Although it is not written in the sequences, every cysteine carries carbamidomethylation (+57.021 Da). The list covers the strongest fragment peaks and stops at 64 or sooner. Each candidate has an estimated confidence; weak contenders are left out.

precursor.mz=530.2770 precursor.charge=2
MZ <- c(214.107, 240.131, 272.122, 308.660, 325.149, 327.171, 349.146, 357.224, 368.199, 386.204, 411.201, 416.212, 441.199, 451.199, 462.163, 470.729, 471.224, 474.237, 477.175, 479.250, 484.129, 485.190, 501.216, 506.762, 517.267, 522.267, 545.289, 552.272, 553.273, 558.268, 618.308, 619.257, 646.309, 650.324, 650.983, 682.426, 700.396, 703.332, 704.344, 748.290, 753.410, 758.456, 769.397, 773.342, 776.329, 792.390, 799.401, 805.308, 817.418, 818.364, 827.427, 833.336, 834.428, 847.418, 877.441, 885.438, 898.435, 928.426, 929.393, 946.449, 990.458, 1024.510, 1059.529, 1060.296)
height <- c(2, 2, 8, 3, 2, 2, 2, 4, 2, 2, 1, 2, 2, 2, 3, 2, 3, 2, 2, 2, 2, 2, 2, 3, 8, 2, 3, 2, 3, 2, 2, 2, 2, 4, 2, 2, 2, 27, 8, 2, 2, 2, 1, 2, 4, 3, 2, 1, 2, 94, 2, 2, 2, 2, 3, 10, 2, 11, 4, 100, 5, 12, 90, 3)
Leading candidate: IKDGENIDR
Estimated probability: 99%
Not ruled out: nothing close
Calculated mass: 1058.5356 Da
Bonds covered: 5 of 8
Source protein: Small ribosomal subunit protein bS21 (rpsU, A5FIL0)
Residues: 6-14
Taxon: Flavobacterium johnsoniae
Specificity: one end was not made by the enzyme
Residues the ladder does not order: N6-R9
Explained peaks: y3-NH3 at 386.204 | y4 at 517.267 | y5 at 646.309 | y6 at 703.332 | y7 at 818.364 | y8-H2O at 928.426 | y8 at 946.449 | parent at 1059.529

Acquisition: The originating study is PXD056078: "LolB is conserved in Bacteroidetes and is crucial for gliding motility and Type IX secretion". The origin of the sample is Flavobacterium johnsoniae. Cleavage enzyme: trypsin. Measurements were performed with timsTOF Pro as the instrument.